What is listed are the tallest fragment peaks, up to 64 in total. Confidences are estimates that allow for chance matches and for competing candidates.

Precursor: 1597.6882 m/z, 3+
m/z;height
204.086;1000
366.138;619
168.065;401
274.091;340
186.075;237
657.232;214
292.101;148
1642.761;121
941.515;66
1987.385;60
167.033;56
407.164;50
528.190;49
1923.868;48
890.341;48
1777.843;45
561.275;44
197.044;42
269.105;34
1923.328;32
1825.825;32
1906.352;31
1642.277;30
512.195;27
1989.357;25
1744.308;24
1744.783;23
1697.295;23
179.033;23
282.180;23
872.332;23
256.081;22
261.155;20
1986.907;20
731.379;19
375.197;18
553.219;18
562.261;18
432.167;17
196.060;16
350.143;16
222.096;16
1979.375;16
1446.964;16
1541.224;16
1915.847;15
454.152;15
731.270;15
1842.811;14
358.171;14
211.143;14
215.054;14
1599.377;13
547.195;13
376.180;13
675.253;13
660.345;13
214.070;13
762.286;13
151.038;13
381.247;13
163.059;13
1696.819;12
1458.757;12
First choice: no confident match
Observed mass: 4790.043 Da

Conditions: Tissue samples come in paired C and N pieces from nine donors (G2–G10), possibly cancer and adjacent normal tissue. Plasma and RB samples were processed in triplicate with additional pretreatment variants (SMSC, RPR). Proteins were digested with trypsin. Fragmented by HCD.